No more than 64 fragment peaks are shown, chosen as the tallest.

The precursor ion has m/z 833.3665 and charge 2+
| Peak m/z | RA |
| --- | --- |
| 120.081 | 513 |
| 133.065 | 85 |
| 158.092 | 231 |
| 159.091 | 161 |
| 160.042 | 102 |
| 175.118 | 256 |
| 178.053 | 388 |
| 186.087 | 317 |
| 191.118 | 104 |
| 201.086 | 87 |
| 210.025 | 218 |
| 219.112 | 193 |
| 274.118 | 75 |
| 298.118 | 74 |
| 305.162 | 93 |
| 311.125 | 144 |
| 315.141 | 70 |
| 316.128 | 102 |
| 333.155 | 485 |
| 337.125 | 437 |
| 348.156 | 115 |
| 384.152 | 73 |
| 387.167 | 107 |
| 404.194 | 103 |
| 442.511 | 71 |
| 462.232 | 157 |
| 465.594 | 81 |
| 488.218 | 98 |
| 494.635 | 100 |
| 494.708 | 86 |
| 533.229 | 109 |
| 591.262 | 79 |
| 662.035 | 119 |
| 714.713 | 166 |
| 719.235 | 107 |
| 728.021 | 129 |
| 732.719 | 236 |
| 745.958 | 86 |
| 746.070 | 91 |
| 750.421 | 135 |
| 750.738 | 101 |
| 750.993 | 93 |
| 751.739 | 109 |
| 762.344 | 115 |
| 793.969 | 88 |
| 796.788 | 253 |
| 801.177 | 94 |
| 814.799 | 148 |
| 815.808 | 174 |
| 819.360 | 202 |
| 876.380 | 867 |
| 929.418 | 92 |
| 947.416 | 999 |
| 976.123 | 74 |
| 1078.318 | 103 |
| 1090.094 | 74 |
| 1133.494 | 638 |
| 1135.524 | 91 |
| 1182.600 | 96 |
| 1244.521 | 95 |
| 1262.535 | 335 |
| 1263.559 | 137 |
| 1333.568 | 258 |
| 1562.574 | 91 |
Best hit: NAFAEWAGGGNESAER
Certainty: 0.99
Calculated mass: 1664.7179 Da
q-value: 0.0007
From protein: Ribosomal RNA small subunit methyltransferase A (ksgA, A0R3D9)
Species: Mycolicibacterium smegmatis
Residues whose order the peaks leave open: N1-A2, G10-N11, S13-E15
Fragment matches:
  120.081 imm F
  158.092 a2+
  159.091 imm W
  175.118 y1+
  186.087 b2+
  191.118 int AF-CO
  201.086 int AE
  219.112 int AF
  305.162 a3+
  315.141 b3-H2O+
  316.128 b3-NH3+
  333.155 b3+
  348.156 int FAE
  387.167 b4-NH3+
  404.194 b4+
  462.232 y4+
  533.229 b5+
  591.262 y5+
  762.344 y7+
  819.360 y8+
  876.380 y9+
  929.418 y10-H2O+
  947.416 y10+
  1133.494 y11+
  1244.521 y12-H2O+
  1262.535 y12+
  1333.568 y13+

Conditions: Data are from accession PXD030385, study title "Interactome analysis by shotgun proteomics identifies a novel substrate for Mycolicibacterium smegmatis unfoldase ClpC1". The sample under study is from Mycolicibacterium smegmatis MC2 155. Digestion was done with trypsin. Measured on Q Exactive.